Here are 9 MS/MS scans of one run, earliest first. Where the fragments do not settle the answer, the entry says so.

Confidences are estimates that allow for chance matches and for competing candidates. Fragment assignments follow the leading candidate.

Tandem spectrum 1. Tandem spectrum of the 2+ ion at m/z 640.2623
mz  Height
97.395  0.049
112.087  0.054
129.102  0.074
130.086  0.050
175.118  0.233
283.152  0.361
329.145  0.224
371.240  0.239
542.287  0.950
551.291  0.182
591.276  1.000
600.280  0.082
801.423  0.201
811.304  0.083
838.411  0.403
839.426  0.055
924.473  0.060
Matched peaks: none made
Plausible peptides: no confident match

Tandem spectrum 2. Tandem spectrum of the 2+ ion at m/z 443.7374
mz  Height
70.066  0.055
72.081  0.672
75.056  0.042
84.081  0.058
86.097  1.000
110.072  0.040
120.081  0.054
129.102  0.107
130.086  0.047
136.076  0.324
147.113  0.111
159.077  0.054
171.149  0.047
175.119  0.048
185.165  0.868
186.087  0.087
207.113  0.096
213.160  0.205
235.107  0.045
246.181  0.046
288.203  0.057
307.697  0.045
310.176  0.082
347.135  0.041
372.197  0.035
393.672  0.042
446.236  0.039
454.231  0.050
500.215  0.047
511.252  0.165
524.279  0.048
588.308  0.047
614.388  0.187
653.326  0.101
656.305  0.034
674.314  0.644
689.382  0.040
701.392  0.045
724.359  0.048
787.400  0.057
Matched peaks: none made
Plausible peptides: unknown

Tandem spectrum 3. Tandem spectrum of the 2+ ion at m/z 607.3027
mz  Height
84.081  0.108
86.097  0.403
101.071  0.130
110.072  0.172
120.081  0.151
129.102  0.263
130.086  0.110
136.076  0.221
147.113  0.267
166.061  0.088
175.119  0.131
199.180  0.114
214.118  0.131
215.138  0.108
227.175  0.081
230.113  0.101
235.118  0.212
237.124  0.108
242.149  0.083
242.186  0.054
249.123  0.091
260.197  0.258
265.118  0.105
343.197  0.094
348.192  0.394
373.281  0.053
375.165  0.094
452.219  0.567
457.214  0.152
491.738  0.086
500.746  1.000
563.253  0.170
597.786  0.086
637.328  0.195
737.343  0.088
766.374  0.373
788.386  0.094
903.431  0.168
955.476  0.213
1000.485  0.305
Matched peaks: 110.072 -> imm H, 120.081 -> imm F, 175.119 -> y1, 214.118 -> b2, 235.118 -> int. PH, 452.219 -> y7^2, 491.738 -> y8-H2O^2, 500.746 -> y8^2, 637.328 -> y5, 766.374 -> y6, 903.431 -> y7, 1000.485 -> y8
Plausible peptides:
  VNPHEFSVER (90%)
Monoisotopic mass: 1212.5887 Da
Bonds covered: 5 of 9
Organism: Nezara viridula

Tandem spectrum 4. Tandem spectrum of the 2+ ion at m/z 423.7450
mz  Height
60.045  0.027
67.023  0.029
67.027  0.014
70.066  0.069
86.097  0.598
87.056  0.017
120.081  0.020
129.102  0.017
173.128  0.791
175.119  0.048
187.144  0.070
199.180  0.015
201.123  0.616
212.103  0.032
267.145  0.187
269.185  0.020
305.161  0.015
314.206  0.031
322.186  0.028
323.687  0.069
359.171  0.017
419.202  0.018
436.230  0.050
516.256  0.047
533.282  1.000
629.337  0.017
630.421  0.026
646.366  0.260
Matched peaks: 60.045 -> a1, 70.066 -> imm P, 86.097 -> imm L/I, 87.056 -> imm N, 120.081 -> imm F, 173.128 -> a2, 175.119 -> y1, 201.123 -> b2, 212.103 -> int. PN, 267.145 -> y4^2, 305.161 -> y2-NH3, 314.206 -> b3, 322.186 -> y2, 323.687 -> y5^2, 359.171 -> int. PNF, 419.202 -> y3-NH3, 436.230 -> y3, 516.256 -> y4-NH3, 533.282 -> y4, 629.337 -> y5-NH3, 646.366 -> y5
Plausible peptides:
  SLLPNFR (85%)
  something unlisted (15%)
Monoisotopic mass: 845.4759 Da
Bonds covered: 5 of 6
Organism: Nezara viridula

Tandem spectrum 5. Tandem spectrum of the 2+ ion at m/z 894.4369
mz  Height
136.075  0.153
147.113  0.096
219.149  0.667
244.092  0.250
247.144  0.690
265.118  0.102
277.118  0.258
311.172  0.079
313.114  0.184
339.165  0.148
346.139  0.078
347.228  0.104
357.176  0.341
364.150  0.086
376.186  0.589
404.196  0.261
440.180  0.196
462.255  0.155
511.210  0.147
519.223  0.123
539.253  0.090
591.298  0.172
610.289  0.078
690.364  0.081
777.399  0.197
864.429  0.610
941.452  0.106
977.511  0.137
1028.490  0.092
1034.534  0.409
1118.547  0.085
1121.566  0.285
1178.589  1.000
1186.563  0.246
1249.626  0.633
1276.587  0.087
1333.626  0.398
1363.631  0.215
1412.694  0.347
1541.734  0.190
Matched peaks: none made
Plausible peptides: not identified

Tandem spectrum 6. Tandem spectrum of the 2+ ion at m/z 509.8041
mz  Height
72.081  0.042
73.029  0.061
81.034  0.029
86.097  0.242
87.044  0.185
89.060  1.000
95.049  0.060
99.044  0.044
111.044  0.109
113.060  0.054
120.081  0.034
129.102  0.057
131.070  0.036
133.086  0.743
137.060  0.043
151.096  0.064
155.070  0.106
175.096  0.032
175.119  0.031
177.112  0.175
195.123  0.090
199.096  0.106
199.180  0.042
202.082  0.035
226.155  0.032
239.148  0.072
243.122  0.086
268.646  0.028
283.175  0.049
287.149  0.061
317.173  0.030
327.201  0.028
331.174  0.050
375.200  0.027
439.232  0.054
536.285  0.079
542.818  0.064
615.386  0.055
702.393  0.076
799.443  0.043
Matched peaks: none made
Plausible peptides: no peptide assigned

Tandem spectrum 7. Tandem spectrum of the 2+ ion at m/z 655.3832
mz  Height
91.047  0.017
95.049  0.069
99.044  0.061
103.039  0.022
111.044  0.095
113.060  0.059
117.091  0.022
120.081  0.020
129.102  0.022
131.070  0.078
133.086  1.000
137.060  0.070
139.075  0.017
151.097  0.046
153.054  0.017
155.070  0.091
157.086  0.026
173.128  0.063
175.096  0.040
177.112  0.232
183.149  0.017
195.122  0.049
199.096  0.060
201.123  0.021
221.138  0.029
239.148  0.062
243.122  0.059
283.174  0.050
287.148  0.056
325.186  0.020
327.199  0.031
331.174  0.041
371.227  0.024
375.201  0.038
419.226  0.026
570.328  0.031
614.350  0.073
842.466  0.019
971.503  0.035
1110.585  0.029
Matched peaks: none made
Plausible peptides: no reliable match

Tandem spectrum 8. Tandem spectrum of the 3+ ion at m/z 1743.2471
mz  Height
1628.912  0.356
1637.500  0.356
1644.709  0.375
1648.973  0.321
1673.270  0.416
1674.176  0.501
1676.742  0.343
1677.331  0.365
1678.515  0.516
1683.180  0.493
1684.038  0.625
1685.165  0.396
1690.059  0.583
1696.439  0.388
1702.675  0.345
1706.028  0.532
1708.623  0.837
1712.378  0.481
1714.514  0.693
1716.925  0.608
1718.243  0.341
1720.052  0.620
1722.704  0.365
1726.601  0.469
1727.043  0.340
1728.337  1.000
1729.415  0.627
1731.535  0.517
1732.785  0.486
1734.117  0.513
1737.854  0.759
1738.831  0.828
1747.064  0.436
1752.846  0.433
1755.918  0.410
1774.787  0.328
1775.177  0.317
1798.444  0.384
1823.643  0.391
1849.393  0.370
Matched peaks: none made
Plausible peptides: unknown

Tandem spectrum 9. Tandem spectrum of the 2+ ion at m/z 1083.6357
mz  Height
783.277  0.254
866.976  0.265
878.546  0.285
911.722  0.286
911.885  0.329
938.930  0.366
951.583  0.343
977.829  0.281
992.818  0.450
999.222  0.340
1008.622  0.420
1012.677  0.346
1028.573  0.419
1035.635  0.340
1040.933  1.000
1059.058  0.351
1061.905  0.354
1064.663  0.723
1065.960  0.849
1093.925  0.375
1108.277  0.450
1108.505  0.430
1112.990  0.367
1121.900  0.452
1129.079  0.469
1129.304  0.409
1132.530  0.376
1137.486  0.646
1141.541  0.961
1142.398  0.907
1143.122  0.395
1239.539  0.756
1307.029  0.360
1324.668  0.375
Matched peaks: none made
Plausible peptides: unidentified

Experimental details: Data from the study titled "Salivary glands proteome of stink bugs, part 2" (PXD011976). Sample organism: Nezara viridula. Salivary gland proteomes of two phytophagous stink bugs, the invasive brown marmorated stink bug and the native southern green stink bug, were characterised by LC-MS/MS to compare salivary protein functions relevant to plant-insect interactions. This part of the dataset holds the southern green stink bug sample. Experimental condition: material: salivary glands; sex and stage: mature female; extract: soluble protein extract, trypsin digest. Digest: trypsin. Data acquired on Q Exactive Plus.